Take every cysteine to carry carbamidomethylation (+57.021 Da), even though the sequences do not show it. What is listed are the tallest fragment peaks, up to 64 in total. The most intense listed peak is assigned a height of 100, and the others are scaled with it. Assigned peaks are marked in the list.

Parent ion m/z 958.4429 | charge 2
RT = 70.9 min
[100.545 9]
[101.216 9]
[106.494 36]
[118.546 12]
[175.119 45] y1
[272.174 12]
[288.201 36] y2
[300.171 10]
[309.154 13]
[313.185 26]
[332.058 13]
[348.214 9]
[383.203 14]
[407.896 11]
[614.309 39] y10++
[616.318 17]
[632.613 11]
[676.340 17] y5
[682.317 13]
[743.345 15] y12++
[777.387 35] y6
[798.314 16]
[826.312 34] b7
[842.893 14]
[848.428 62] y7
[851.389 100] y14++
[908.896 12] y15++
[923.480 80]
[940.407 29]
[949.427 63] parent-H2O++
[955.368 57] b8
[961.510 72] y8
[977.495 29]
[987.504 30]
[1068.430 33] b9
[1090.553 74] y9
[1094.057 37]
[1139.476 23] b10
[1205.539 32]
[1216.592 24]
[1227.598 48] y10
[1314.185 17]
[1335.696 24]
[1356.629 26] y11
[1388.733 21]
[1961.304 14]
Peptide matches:
#1 VDTDEEHELATQMEIR, firm
Mods: none
Chemical formula: C78H126N22O32S
Intensity explained: 58%
Backbone bonds with an ion: 12 of 15
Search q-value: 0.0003
Observed mass: 1914.871 Da

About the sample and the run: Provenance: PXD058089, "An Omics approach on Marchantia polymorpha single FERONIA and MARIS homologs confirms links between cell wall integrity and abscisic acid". The sample analysed here came from Marchantia polymorpha. The sample: run type: fraction series; material: thallus with rhizoids; pooled conditions: Tak-1, Tak-2, Mpfer-1, Mpmri-1; extract: strong cation exchange fractionation; fraction: SCX fraction 6. The protein sample was treated with trypsin for digestion. The peptide ions were fragmented by HCD; the mass spectrometer was Q Exactive Plus.